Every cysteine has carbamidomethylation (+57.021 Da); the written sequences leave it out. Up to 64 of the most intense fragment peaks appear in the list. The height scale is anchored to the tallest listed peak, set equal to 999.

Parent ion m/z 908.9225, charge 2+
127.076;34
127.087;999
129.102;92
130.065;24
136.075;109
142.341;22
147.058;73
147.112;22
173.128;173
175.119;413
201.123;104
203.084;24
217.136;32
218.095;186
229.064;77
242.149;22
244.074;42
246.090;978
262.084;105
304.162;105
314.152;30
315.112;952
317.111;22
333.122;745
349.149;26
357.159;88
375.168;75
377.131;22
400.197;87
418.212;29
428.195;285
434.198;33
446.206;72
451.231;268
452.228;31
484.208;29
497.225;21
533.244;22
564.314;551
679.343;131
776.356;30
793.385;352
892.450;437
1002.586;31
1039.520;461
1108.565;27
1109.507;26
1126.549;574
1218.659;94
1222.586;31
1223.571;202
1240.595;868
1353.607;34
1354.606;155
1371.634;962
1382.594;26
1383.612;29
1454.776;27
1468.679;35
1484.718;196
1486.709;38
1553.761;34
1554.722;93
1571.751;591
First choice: (+43.01)-AMSIMNSFVNDIFER
Probability: 0.60
Measured neutral mass: 1815.830 Da
Assigned peaks: 173.128 SI-CO internal, 175.119 y(1), 201.123 SI internal, 218.095 a(2), 246.090 b(2), 304.162 y(2), 315.112 b(3)-H2O, 333.122 b(3), 349.149 NSF internal, 418.212 a(4), 428.195 b(4)-H2O, 434.198 y(3)-NH3, 446.206 b(4), 451.231 y(3), 564.314 y(4), 679.343 y(5), 776.356 y(6)-NH3, 793.385 y(6), 892.450 y(7), 1039.520 y(8), 1126.549 y(9), 1222.586 y(10)-H2O, 1223.571 y(10)-NH3, 1240.595 y(10), 1354.606 y(11)-NH3, 1371.634 y(11), 1484.718 y(12), 1554.722 y(13)-NH3, 1571.751 y(13)

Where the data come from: Organism of origin: Dreissena polymorpha. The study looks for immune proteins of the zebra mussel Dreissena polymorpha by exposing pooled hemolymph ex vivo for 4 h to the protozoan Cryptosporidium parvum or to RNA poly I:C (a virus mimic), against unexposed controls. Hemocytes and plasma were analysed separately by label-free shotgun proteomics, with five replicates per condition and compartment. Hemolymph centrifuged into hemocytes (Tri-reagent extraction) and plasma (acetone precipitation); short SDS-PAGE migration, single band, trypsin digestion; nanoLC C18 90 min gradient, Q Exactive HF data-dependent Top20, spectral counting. Digestion was done with trypsin. The mass spectrometer used for acquisition was Q Exactive HF.